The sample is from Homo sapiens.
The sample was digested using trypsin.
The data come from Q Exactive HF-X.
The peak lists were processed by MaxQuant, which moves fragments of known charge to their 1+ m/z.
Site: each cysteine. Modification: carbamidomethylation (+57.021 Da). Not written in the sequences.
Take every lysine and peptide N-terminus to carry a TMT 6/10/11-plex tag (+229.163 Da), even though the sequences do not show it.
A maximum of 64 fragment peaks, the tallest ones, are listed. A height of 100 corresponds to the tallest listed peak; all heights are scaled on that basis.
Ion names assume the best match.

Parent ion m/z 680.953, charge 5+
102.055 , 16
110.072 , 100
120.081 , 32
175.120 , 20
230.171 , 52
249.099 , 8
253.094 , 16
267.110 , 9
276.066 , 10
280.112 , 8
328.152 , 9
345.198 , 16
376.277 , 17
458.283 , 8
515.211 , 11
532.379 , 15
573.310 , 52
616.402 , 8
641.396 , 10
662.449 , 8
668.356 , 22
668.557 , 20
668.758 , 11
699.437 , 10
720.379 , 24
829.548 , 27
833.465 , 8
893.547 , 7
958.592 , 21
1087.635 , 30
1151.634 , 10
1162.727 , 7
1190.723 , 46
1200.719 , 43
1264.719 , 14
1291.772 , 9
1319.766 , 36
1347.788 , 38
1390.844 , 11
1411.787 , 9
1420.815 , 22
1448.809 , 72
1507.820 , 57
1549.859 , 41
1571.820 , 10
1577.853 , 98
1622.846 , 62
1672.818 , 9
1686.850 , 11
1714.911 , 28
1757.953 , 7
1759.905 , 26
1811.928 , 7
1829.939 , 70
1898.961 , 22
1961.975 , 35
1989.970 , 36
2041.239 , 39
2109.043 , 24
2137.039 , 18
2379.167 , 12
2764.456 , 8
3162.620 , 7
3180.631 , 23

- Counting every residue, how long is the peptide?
  21 amino acid residues.

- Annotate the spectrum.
  175.120 y1 +R, 532.379 y2 +K, 893.547 y5 +IM[Oxidation]T, 1151.634 y7 +EE, 1264.719 y8 +L, 1411.787 y9 +F, 1571.820 y10 +C, 1686.850 y11 +D, 345.198 b1 +D, 458.283 b2 +I, 573.310 b3 +D, 720.379 b4 +F, 833.465 b5 +L, 1190.723 b6 +K, 1319.766 b7 +E, 1448.809 b8 +E, 1577.853 b9 +E, 1714.911 b10 +H, 1829.939 b11 +D, 1989.970 b12 +C, 2137.039 b13 +F, 2379.167 b15 +LE, 616.402 y3-17, 829.548 y5-64, 958.592 y6-64, 1087.635 y7-64, 1200.719 y8-64, 1347.788 y9-64, 1507.820 y10-64, 1622.846 y11-64, 1759.905 y12-64, 2764.456 y18-64, 1811.928 b11-18, 3162.620 b20-64, 1162.727 a6, 1291.772 a7, 1420.815 a8, 1549.859 a9, 1961.975 a12, 2109.043 a13, 249.099 internal EH-18, 253.094 internal HD, 267.110 internal EH, 276.066 internal DC, 102.055 imm(E), 110.072 imm(H), 120.081 imm(F), 230.171 tag ion

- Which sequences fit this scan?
  DIDFLKEEEHDCFLEEIM[Oxidation]TKR 0.99